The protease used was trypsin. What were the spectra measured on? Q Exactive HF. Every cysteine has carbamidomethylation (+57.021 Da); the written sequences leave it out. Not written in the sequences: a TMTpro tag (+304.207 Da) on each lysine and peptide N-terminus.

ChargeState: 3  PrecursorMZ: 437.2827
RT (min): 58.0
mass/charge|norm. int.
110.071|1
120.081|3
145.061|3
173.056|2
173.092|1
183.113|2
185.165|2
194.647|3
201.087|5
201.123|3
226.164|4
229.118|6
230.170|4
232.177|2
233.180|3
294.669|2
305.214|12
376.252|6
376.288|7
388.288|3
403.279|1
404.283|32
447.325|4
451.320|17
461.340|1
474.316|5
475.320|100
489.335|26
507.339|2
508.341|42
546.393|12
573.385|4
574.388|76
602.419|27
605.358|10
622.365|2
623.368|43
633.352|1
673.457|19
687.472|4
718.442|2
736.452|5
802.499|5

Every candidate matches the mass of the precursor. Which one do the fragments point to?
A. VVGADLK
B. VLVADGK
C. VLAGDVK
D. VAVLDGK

D. Matches (b and y ions) = 3 for A, 7 for B, 3 for C and 10 for D.

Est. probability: 99%
Assigned peaks:
475.320 b2
574.388 b3
623.368 y3
508.341 y2
404.283 b1
451.320 y1
546.393 a3
305.214 intact tag
605.358 y3-H2O
376.288 a1
229.118 internal-LD
802.499 b5
736.452 y4
687.472 b4
447.325 a2
226.164 y1 2+
201.123 internal-LD-CO
145.061 internal-DG-CO
718.442 y4-H2O
173.056 internal-DG